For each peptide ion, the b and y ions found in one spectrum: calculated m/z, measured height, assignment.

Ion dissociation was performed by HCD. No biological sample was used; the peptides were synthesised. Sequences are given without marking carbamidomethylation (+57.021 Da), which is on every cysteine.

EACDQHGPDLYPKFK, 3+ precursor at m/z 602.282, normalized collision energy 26
147.113	10	y1
201.087	4	b2
260.168	23	y4^2
294.181	14	y2
341.700	8	y5^2
398.242	14	y6^2
504.282	8	y8^2
519.329	100	y4
532.792	14	y9^2
601.322	17	y10^2
665.351	12	y11^2
682.392	29	y5
722.865	65	y12^2
795.476	5	y6
802.880	62	y13^2
829.867	3	b14^2
838.398	11	y14^2
910.503	3	y7
1064.578	12	y9

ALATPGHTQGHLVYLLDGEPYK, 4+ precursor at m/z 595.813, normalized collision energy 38
147.113	21	y1
185.128	53	b2
256.166	9	b3
310.176	16	y2
357.213	4	b4
407.229	100	y3
411.206	1	y7^2
536.270	12	b11^2
536.271	12	y4
592.812	8	b12^2
593.293	37	y5
642.346	5	b13^2
675.346	3	y18^3
708.320	29	y6
821.404	26	y7
934.474	14	b10
934.488	14	y8
935.478	11	y16^2
963.989	3	y17^2
1012.515	6	y18^2
1097.551	23	y9
1098.558	15	y20^2
1196.620	9	y10
1309.704	4	y11

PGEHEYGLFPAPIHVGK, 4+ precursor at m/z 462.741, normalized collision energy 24
147.113	4	y1
204.134	2	y2
220.634	3	y4^2
273.501	6	y8^3
275.616	4	b5^2
303.203	5	y3
322.524	6	y9^3
325.703	48	y6^2
357.148	6	b6^2
385.659	6	b7^2
409.748	38	y8^2
421.183	3	b4
440.262	12	y4
442.201	39	b8^2
483.282	11	y9^2
515.735	100	b9^2
550.226	4	b5
553.346	8	y5
564.261	8	b10^2
568.335	2	y11^2
599.780	10	b11^2
650.398	82	y6
721.436	7	y7
770.310	10	b7
818.488	10	y8
883.394	36	b8
1030.463	6	b9

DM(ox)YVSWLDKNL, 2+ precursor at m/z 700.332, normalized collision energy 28
132.102	3	y1
246.145	8	y2
263.070	100	b2
374.240	15	y3
426.133	56	b3
489.267	16	y4
525.201	11	b4
577.763	4	b9^2
602.351	15	y5
788.430	16	y6
798.313	3	b6
875.462	33	y7
911.397	3	b7
974.531	26	y8
1026.424	2	b8
1137.594	19	y9
1154.519	2	b9
1268.562	3	b10

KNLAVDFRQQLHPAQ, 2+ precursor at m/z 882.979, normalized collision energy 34
147.076	75	y1
218.114	43	y2
243.145	9	b2
315.166	100	y3
356.229	8	b3
427.266	6	b4
452.225	8	y4
526.335	2	b5
600.828	3	b10^2
641.362	8	b6
657.370	5	b11^2
725.899	7	b12^2
774.426	3	b13^2
788.430	2	b7
944.531	3	b8
1072.590	3	b9
1124.596	9	y9
1200.648	5	b10
1239.623	5	y10
1313.732	6	b11